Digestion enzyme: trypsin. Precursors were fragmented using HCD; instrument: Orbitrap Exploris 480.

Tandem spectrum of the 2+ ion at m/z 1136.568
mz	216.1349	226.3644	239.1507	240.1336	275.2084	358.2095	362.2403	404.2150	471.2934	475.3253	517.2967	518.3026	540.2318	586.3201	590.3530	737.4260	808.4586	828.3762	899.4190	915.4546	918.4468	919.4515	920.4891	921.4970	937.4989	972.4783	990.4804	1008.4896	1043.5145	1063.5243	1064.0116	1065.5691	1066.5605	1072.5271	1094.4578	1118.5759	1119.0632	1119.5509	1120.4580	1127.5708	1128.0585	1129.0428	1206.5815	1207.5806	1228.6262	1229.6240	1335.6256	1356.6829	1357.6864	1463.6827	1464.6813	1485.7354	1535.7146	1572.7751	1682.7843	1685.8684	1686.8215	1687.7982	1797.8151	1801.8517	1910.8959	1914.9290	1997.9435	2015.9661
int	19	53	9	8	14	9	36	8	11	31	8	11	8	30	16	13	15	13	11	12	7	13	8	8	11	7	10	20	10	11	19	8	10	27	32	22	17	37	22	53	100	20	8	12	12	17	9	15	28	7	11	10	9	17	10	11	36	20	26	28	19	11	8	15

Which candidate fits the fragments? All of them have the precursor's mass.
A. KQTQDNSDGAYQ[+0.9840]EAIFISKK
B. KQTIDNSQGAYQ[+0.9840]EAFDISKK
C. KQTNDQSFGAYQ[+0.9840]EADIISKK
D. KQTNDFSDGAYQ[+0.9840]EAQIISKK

B. The counts of b and y ions that match are 12 for A, 33 for B, 13 for C and 13 for D.

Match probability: 0.90
Fragment assignments: 1128.0585 = precursor-NH3^2+ | 1127.5708 = precursor-H2O^2+ | 362.2403 = y3 | 1686.8215 = y15 | 475.3253 = y4 | 586.3201 = b5 | 1357.6864 = y12 | 1801.8517 = y16 | 1072.5271 = y19^2+ | 1797.8151 = b16 | 1008.4896 = y18^2+ | 1064.0116 = y19-NH3^2+ | 1910.8959 = b17 | 216.1349 = int. SK | 1229.6240 = y10 | 1572.7751 = y14 | 590.3530 = y5 | 2015.9661 = y18 | 808.4586 = y7 | 275.2084 = y2 | 737.4260 = y6 | 915.4546 = b8 | 1207.5806 = b11 isotope | 1063.5243 = b19^2+ | 1914.9290 = y17 | 471.2934 = b4 | 899.4190 = b16^2+ | 1464.6813 = b13 | 937.4989 = y8 | 1066.5605 = y9 | 990.4804 = b18-H2O^2+ | 1043.5145 = b10 | 1485.7354 = y13 | 1682.7843 = b15 | 239.1507 = b2-H2O | 1535.7146 = b14 | 358.2095 = b3 | 1335.6256 = b12 | 240.1336 = b2-NH3 | 921.4970 = y8-NH3 isotope | 1206.5815 = b11 | 1997.9435 = b18 | 920.4891 = y8-NH3 | 972.4783 = b9